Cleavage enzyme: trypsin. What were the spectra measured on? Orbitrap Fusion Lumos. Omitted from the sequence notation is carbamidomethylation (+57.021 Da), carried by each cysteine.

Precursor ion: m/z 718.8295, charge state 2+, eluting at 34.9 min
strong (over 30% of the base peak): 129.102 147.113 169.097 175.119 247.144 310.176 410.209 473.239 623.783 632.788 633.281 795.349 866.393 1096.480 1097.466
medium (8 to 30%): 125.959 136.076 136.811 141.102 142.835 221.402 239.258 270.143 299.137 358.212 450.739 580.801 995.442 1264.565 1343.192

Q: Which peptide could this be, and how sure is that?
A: ATPATEAGFEDEAK
Conf.: very high
Next best: n/a

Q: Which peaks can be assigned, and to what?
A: 147.113: y1, 795.349: y7, 866.393: y8, 995.442: y9, 1096.480: y10, 1264.565: y12, 632.788: y12++, 270.143: b3, 129.102: y1-H2O, 623.783: y12-H2O++

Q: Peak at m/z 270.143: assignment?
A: The signal at m/z 270.143 is annotated b3: the first 3 residues (ATP), charge 1+.

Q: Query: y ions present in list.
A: y1, y7, y8, y9, y10 and y12.

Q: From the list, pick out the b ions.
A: b3.